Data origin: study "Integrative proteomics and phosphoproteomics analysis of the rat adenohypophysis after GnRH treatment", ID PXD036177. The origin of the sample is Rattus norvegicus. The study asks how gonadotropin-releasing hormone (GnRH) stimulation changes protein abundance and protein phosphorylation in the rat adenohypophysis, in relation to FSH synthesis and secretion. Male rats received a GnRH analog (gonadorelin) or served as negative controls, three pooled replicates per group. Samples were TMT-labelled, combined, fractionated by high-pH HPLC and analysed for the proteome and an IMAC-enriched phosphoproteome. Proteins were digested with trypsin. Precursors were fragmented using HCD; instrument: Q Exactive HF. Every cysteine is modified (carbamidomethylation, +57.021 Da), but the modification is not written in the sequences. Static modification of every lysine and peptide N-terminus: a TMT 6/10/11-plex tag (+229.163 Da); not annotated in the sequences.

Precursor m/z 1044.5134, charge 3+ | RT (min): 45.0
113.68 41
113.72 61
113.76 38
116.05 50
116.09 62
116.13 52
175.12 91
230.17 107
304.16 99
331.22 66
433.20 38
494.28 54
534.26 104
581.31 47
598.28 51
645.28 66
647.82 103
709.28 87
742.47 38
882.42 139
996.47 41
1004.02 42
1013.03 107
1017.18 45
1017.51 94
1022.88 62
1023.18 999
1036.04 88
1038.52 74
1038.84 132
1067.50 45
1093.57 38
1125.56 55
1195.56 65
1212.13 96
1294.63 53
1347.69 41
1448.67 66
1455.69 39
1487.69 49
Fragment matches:
175.12,y1
230.17,tag ion
304.16,y2
331.22,b1
433.20,y3
494.28,b2
581.31,b3
645.28,y5-CH4SO
709.28,y5
882.42,b5
996.47,b6
1023.18,prec-CH4SO+++
1038.52,prec-H2O+++
1038.84,prec-NH3+++
1067.50,b7
1125.56,y17++
1195.56,b8
1212.13,b17++
1294.63,b9
1448.67,y10-CH4SO
Leading candidate: TYSWDNAQVILVGNKCDM(ox)EEER [very high]
Mods: oxidation on M18 | Share of listed intensity explained: 67% | Backbone bonds with an ion: 12 of 21 | Protein: Ras-related protein Rab-3B (Rab3b, Q63941) | Location: 122-143 | Observed mass: 3130.518 Da